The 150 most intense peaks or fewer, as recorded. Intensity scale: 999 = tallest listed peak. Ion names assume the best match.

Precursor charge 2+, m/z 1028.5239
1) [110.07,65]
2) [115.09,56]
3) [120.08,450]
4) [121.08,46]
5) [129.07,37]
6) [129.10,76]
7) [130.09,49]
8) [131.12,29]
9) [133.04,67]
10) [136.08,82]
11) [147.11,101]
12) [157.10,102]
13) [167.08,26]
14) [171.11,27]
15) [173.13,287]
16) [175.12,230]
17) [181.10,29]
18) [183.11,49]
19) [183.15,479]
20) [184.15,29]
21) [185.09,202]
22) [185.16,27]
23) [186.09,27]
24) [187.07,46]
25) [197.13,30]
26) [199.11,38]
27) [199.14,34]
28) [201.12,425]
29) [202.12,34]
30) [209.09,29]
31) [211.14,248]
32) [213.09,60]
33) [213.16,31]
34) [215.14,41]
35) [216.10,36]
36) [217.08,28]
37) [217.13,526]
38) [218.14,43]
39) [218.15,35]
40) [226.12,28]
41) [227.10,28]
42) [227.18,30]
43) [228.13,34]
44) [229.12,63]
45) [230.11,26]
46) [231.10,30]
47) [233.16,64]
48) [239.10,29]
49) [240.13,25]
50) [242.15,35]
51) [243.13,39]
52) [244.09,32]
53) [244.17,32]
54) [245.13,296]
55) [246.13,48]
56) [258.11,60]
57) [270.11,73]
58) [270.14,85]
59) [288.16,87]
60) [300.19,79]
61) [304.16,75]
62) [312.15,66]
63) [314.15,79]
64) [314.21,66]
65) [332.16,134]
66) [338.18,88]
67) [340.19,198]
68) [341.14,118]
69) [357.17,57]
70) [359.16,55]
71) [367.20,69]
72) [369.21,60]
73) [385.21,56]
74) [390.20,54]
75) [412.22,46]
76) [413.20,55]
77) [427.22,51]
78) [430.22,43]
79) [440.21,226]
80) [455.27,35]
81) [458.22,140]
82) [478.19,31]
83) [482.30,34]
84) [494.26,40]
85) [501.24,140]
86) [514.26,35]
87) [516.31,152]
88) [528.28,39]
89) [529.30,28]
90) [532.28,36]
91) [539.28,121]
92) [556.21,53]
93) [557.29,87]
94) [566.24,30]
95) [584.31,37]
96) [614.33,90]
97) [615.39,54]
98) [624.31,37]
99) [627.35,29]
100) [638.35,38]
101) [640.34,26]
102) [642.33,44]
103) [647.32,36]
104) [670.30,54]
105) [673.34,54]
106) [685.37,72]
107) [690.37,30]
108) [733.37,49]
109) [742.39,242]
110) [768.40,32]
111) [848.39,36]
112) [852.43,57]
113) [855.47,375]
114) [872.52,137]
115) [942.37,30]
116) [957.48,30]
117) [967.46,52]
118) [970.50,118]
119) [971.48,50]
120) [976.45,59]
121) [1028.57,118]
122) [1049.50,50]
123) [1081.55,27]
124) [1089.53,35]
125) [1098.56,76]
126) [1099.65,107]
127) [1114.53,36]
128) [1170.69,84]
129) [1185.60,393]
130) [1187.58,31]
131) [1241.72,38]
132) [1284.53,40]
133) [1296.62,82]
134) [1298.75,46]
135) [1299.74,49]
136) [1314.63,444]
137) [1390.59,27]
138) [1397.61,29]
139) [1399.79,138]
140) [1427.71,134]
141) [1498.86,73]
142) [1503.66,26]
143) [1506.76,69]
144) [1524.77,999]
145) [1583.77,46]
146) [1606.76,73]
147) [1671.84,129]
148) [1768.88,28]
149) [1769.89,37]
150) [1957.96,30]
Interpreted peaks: 175.12 [y1 +R], 338.18 [y2 +Y], 501.24 [y3 +Y], 614.33 [y4 +L], 685.37 [y5 +A], 742.39 [y6 +G], 855.47 [y7 +L], 970.50 [y8 +D], 1098.56 [y9 +Q], 1185.60 [y10 +S], 1314.63 [y11 +E], 1427.71 [y12 +I], 1524.77 [y13 +P], 1671.84 [y14 +F], 1768.88 [y15 +P], 201.12 [b2 +SL], 288.16 [b3 +S], 385.21 [b4 +P], 532.28 [b5 +F], 1296.62 [y11-18], 1506.76 [y13-18], 183.11 [b2-18], 270.14 [b3-18], 367.20 [b4-18], 173.13 [a2], 129.07 [internal GA], 157.10 [internal SP-28], 167.08 [internal SP-18], 171.11 [internal LG], 183.15 [internal PI-28], 185.09 [internal SP], 211.14 [internal PI], 215.14 [internal IE-28], 216.10 [internal SQ], 217.08 [internal ES], 217.13 [internal PF-28], 229.12 [internal DL], 242.15 [internal LGA], 243.13 [internal IE], 244.09 [internal QD], 245.13 [internal PF], 314.15 [internal SPF-18], 332.16 [internal SPF], 340.19 [internal PIE], 357.17 [internal QDL], 455.27 [internal PFPI], 458.22 [internal IESQ], 584.31 [internal PFPIE], 670.30 [internal PIESQD], 120.08 [imm F], 136.08 [imm Y], 121.08 [imm F M+1], 184.15 [internal PI-28 M+1], 218.14 [internal PF-28 M+1], 246.13 [internal PF M+1], 1769.89 [y15 M+1]
Candidate sequences: {"SLSPFPIESQDLGALYYR": "99%"}
PTMs: none | Theoretical neutral mass: 2055.0313 Da | Intensity explained: 63% | Cleavages seen: 16 of 17 | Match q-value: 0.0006 | Precursor neutral mass: 2055.033 Da | Residues whose order the peaks leave open: S1-L2

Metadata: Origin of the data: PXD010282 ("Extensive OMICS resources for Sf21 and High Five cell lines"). Species listed for the study: Spodoptera frugiperda and Trichoplusia ni. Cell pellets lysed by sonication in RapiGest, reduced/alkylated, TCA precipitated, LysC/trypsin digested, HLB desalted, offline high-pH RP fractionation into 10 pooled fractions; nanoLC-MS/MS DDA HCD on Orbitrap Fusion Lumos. Sample conditions: strain: Sf21; material: cells; extract: tryptic peptides, high pH reversed-phase prefractionated; method: MaxQuant Andromeda peak list, HCD FTMS. Digest: trypsin. Where isotope peaks gave a fragment's charge, it was converted to its singly charged m/z.